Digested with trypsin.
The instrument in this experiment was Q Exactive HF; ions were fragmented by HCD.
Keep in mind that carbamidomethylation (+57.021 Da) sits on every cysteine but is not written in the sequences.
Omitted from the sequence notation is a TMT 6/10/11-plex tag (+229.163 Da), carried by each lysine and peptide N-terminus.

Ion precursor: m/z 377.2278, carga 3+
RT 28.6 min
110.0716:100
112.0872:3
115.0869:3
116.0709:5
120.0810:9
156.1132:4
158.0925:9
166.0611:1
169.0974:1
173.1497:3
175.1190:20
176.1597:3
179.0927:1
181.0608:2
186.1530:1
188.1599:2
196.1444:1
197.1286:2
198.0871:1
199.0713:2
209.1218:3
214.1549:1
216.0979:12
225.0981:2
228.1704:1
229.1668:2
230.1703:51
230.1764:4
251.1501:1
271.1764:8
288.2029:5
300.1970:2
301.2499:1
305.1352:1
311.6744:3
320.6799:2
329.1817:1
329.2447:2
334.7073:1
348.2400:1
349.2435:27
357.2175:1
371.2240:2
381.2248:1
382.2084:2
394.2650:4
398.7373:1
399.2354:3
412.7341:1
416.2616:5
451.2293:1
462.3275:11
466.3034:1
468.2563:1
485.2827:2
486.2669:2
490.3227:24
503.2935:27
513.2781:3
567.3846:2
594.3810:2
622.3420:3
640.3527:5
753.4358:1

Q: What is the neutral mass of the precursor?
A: 1128.662 Da. Working: subtract the proton mass 1.00728 from the m/z, then multiply by 3.

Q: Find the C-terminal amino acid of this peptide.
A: Arginine (R)

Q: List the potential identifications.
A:
1. FIHSQLR (99%)

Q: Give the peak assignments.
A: 110.0716 (immonium H), 112.0872 (immonium R-NH3), 120.0810 (immonium F), 158.0925 (y1-NH3), 175.1190 (y1), 198.0871 (internal-SQ-H2O), 216.0979 (internal-SQ), 225.0981 (internal-HS), 230.1703 (whole tag), 251.1501 (internal-IH), 271.1764 (y2-NH3), 288.2029 (y2), 311.6744 (y5-H2O^2), 320.6799 (y5^2), 329.1817 (internal-SQL), 349.2435 (a1), 371.2240 (precursor-H2O^3), 399.2354 (y3-NH3), 412.7341 (b5-H2O^2), 416.2616 (y3), 462.3275 (a2), 485.2827 (y4-H2O), 486.2669 (y4-NH3), 490.3227 (b2), 503.2935 (y4), 622.3420 (y5-H2O), 640.3527 (y5), 753.4358 (y6)

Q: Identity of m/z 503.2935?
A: m/z 503.2935 is identified as y4, representing the last 4 residues (SQLR), charge 1+.

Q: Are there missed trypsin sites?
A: None present.

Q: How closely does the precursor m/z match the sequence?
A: The error is +0.8 ppm relative to the theoretical m/z of 377.2275.

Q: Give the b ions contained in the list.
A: b2.